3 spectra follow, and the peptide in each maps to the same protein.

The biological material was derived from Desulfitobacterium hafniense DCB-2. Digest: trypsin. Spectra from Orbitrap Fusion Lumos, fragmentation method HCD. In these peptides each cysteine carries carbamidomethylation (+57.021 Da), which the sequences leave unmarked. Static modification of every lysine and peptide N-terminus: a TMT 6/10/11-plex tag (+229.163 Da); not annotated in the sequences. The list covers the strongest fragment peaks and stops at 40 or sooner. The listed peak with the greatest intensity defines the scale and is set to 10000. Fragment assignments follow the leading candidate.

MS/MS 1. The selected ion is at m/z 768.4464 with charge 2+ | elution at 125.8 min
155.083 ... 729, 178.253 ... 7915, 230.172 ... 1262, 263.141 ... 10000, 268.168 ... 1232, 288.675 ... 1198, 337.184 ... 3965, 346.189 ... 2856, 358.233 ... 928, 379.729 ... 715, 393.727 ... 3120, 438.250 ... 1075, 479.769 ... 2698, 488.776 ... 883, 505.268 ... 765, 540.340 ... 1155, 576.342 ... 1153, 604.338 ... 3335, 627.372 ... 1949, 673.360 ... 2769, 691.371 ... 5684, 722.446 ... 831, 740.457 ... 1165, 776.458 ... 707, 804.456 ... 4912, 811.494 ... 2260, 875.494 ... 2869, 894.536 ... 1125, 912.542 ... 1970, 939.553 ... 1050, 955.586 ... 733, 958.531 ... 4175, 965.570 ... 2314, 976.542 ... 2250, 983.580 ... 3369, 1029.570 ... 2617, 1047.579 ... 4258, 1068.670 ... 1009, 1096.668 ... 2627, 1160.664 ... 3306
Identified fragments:
263.141	y2 +PF
358.233	b1 +Q
505.268	b2 +M(ox)
604.338	b3 +V
691.371	b4 +S
804.456	b5 +I
875.494	b6 +A
976.542	b7 +T
1047.579	b8 +A
1160.664	b9 +L
540.340	b3-CH4SO
627.372	b4-CH4SO
673.360	b4-H2O
740.457	b5-CH4SO
811.494	b6-CH4SO
912.542	b7-CH4SO
958.531	b7-H2O
983.580	b8-CH4SO
1029.570	b8-H2O
1096.668	b9-CH4SO
576.342	a3
776.458	a5
230.172	cleaved tag
First choice: QM(ox)VSIATALIPF (99%)

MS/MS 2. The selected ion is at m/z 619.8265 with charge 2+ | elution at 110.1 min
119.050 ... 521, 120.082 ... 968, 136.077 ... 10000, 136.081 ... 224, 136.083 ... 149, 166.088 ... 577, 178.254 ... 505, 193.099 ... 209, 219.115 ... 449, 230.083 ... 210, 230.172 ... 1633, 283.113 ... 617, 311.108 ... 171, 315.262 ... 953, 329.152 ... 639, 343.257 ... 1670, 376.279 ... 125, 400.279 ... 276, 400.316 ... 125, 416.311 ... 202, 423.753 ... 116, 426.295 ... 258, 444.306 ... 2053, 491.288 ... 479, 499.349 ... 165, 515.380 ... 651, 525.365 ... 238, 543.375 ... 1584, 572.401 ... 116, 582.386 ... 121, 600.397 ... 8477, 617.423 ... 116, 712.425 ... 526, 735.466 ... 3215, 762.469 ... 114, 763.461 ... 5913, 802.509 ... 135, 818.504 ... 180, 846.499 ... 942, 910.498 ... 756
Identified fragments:
166.088	y1 +F
329.152	y2 +Y
343.257	b1 +I
444.306	b2 +T
543.375	b3 +V
600.397	b4 +G
763.461	b5 +Y
910.498	b6 +M(ox)
426.295	b2-H2O
525.365	b3-H2O
582.386	b4-H2O
846.499	b6-CH4SO
315.262	a1
416.311	a2
515.380	a3
572.401	a4
735.466	a5
283.113	int(YM(ox)-CO)
311.108	int(YM(ox))
120.082	Imm-F
136.077	Imm-Y
230.172	cleaved tag
First choice: ITVGYM(ox)YF (99%)

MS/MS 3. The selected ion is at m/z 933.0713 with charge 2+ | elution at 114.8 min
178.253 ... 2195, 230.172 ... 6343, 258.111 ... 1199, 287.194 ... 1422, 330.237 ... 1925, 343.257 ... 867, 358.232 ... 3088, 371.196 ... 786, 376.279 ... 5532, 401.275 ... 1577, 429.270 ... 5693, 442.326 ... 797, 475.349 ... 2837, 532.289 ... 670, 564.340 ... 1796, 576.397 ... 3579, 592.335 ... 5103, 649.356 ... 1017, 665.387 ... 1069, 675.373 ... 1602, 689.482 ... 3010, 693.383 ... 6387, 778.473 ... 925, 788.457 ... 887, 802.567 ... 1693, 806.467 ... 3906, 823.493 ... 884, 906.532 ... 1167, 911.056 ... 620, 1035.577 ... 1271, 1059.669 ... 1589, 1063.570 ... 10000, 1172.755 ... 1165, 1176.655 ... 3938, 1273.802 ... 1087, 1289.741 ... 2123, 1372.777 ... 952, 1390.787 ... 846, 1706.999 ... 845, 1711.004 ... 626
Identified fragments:
376.279	y1 +K
475.349	y2 +V
576.397	y3 +T
689.482	y4 +L
802.567	y5 +I
1059.669	y7 +QE
1172.755	y8 +L
1273.802	y9 +T
287.194	b1 +G
358.232	b2 +A
429.270	b3 +A
592.335	b4 +Y
693.383	b5 +T
806.467	b6 +L
1063.570	b8 +QE
1176.655	b9 +I
1289.741	b10 +L
1390.787	b11 +T
675.373	b5-H2O
788.457	b6-H2O
1372.777	b11-H2O
330.237	a2
401.275	a3
564.340	a4
665.387	a5
778.473	a6
1035.577	a8
258.111	int(QE)
371.196	int(LQE)
230.172	cleaved tag
First choice: GAAYTLQEILTVK (99%)

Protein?
DNA-directed RNA polymerase subunit beta (rpoB, B8G1V8).

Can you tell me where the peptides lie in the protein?
QMVSIATALIPF (527-538), ITVGYMYF (932-939), GAAYTLQEILTVK (989-1001).

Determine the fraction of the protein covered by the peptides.
Of 1115 residues, they cover 33 (3%).